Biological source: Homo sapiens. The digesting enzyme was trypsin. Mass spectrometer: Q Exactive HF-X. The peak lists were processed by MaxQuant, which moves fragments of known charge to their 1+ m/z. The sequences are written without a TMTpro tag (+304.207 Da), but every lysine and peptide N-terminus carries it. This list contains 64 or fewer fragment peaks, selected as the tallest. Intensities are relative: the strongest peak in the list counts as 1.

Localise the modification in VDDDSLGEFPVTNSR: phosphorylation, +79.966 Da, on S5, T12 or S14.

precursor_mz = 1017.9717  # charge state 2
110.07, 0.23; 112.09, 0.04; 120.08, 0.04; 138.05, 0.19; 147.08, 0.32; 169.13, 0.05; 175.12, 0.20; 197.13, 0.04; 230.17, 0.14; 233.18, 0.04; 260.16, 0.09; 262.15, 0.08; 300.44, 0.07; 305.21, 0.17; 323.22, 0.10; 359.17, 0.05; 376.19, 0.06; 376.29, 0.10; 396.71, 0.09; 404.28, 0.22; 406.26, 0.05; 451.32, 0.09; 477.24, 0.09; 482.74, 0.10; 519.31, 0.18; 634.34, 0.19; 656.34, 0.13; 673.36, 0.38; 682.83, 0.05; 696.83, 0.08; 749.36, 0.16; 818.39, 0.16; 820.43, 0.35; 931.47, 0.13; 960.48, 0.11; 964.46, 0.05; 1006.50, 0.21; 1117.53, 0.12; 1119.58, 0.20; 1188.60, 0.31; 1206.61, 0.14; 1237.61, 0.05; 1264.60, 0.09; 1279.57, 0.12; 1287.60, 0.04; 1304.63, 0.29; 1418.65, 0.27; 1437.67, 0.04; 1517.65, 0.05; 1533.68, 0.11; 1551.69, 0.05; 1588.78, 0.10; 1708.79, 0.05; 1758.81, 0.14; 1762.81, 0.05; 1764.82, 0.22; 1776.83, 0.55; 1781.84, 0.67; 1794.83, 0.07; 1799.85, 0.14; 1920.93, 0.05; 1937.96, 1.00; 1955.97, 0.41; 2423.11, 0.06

The modification lies on S5, hence VDDDS(+79.97)LGEFPVTNSR. The site that agrees with y6 at 673.36, y7 at 820.43 and y10 at 1119.58 is S5 and not T12. Ion(s) y6 at 673.36, y7 at 820.43 and y10 at 1119.58: match for S5, no match for S14.

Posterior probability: 0.99
Ion assignments:
| m/z | ion |
|---|---|
| 175.12 | y1 |
| 262.15 | y2 |
| 376.19 | y3 |
| 477.24 | y4 |
| 673.36 | y6 |
| 820.43 | y7 |
| 1006.50 | y9 |
| 1119.58 | y10 |
| 404.28 | b1 |
| 519.31 | b2 |
| 634.34 | b3 |
| 749.36 | b4 |
| 359.17 | y3-17 |
| 656.34 | y6-17 |
| 1188.60 | y11-98 |
| 1418.65 | y13-98 |
| 1533.68 | y14-98 |
| 818.39 | b5-98 |
| 931.47 | b6-98 |
| 1117.53 | b8-98 |
| 1264.60 | b9-98 |
| 376.29 | a1 |
| 112.09 | Imm-R-17 |
| 120.08 | Imm-F |
| 305.21 | tag ion |